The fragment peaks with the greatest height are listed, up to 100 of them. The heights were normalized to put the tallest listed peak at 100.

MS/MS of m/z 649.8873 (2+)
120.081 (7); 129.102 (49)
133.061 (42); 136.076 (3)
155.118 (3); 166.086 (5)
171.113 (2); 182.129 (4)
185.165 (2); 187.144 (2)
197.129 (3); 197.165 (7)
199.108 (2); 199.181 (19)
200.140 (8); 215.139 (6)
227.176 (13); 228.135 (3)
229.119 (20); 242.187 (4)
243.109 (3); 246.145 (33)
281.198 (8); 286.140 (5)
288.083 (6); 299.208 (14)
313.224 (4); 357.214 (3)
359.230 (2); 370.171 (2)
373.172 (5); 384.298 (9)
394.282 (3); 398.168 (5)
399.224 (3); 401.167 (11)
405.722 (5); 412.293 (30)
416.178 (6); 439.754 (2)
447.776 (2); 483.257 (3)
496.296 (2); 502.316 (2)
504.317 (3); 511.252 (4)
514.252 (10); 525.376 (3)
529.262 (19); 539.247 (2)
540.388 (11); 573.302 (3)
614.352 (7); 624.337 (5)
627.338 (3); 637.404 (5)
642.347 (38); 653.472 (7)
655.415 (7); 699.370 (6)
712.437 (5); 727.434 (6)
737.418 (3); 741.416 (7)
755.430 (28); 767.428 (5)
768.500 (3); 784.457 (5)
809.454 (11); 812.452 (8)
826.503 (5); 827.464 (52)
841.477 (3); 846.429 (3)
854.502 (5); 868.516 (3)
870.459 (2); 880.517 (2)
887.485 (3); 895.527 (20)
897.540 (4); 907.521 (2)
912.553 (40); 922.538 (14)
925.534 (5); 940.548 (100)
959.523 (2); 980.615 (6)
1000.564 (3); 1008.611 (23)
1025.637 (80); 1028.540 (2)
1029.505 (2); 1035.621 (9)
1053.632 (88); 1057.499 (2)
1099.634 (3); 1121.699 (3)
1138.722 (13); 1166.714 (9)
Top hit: KAVIKDGDILLN
Confidence: almost certain, 99%
Calculated monoisotopic mass: 1297.7606 Da; Cleavages seen: 10 of 11; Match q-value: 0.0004; From protein: 26S proteasome non-ATPase regulatory subunit 6 (rpn-7, Q20585); Taxon: Caenorhabditis elegans; Observed mass: 1297.760 Da; Cleavage: one end was not made by the enzyme
What each peak is: 133.06 is y1, 171.11 is internal AV, 182.13 is b2-H2O, 199.18 is internal IL-CO, 200.14 is b2, 227.18 is internal IL, 228.14 is y2-H2O, 229.12 is y2-NH3, 242.19 is internal IK, 246.15 is y2, 281.20 is b3-H2O, 286.14 is internal GDI, 288.08 is internal DGD, 299.21 is b3, 357.21 is internal IKD, 359.23 is y3, 384.30 is a4, 394.28 is b4-H2O, 399.22 is internal GDIL, 401.17 is internal DGDI, 405.72 is b8-NH3++, 412.29 is b4, 416.18 is internal KDGD, 540.39 is b5, 627.34 is y6-NH3, 637.40 is b6-H2O, 655.42 is b6, 712.44 is b7, 809.45 is b8-H2O, 827.46 is b8, 870.46 is y8-NH3, 887.49 is y8, 912.55 is a9, 922.54 is b9-H2O, 940.55 is b9, 1000.56 is y9, 1025.64 is a10, 1035.62 is b10-H2O, 1053.63 is b10, 1099.63 is y10, 1138.72 is a11, 1166.71 is b11

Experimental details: The sample originates from Caenorhabditis elegans. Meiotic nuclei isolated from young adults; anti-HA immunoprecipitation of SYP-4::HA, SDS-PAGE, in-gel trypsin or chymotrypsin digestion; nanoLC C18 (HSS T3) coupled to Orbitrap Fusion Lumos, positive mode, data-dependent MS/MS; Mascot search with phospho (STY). Digestion of the proteins employed chymotrypsin.